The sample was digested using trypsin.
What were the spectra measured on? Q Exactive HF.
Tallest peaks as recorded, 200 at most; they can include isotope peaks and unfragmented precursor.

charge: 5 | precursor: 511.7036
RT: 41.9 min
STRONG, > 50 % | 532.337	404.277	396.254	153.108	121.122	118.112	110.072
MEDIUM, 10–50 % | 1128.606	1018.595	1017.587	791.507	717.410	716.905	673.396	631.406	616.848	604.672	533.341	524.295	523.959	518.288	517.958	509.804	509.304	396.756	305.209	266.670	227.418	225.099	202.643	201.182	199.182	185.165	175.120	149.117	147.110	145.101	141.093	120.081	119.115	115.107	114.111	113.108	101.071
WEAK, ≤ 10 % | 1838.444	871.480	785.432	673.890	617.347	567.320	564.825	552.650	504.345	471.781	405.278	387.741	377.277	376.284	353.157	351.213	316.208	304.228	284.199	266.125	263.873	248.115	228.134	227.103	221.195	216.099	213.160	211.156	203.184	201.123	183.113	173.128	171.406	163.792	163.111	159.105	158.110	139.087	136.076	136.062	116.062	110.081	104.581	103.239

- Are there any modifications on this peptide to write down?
  Yes, record an iTRAQ 8-plex tag on the N-terminus and an iTRAQ 8-plex tag on K17.

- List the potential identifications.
  - [+304.2054]-VQVLLGAHSLSQPEPSK[+304.2054]R: 99%

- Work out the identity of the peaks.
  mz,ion
175.120,y1+
791.507,y4+
396.254,y4++
1017.587,y6+
509.304,y6++
616.848,y8++
673.396,y9++
716.905,y10++
785.432,y11++
523.959,y11+++
404.277,b1+
532.337,b2+
631.406,b3+
387.741,y4-NH3++
564.825,y7-NH3++
376.284,a1+
504.345,a2+
173.128,internal SL-CO
183.113,internal SL-H2O
185.165,internal VL-CO
201.123,internal SL
213.160,internal VL
216.099,internal SQ
225.099,internal HS
227.103,internal PE
228.134,internal QV
266.125,internal GAH
284.199,internal LLG
353.157,internal GAHS
101.071,Imm-Q
110.072,Imm-H
113.108,reporter
114.111,reporter
115.107,reporter
118.112,reporter
119.115,reporter
121.122,reporter
396.756,y4++ isotope
405.278,b1+ isotope
509.804,y6++ isotope
524.295,y11+++ isotope
533.341,b2+ isotope
617.347,y8++ isotope
717.410,y10++ isotope
1018.595,y6+ isotope

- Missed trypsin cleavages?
  1, C-terminal to K17.

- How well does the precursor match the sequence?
  The mass error is -1.4 ppm, as the calculated m/z is 511.7043.

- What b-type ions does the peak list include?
  b1, b2 and b3.